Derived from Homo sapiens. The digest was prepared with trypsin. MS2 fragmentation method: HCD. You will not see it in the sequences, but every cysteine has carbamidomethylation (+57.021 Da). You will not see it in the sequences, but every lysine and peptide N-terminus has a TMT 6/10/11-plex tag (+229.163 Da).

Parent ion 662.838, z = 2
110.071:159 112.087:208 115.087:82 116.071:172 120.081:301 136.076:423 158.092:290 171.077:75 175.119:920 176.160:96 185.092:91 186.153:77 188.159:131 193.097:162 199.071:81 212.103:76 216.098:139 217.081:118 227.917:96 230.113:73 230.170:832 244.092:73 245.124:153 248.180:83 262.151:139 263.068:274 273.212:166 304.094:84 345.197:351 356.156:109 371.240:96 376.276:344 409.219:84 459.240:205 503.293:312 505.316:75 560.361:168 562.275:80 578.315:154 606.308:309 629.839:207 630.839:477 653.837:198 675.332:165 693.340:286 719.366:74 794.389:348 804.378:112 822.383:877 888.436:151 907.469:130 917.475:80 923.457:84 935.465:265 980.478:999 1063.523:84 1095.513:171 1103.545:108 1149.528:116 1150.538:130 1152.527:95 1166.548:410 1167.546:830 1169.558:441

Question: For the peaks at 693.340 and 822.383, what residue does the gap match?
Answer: Gap of 129.043 observed, consistent with residue mass 129.043 for glutamate (E).

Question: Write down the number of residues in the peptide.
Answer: 10 residues long.

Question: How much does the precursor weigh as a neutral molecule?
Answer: Mass (neutral) 1323.661 Da, computed as (m/z − 1.00728) × 2.

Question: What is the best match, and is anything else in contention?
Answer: DGGFSELQSR
Confidence: 0.99

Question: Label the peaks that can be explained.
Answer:
mz,ion
112.087,Imm-R-NH3
120.081,Imm-F
158.092,y1-NH3
175.119,y1
199.071,int. SE-H2O
216.098,int. QS
217.081,int. SE
230.170,whole tag
245.124,y2-NH3
262.151,y2
345.197,b1
459.240,b3
503.293,y4
578.315,a4
606.308,b4
653.837,precursor-H2O 2+
675.332,b5-H2O
693.340,b5
719.366,y6
794.389,a6
804.378,b6-H2O
822.383,b6
907.469,a7
923.457,y8
935.465,b7
980.478,y9
1063.523,b8

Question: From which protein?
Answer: Mdm2-binding protein (MTBP, Q96DY7), residues 672 to 681.

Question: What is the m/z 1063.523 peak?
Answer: Peak at m/z 1063.523, assigned b8: the first 8 residues (DGGFSELQ), charge 1+.

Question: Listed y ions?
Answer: y1, y2, y4, y6, y8 and y9.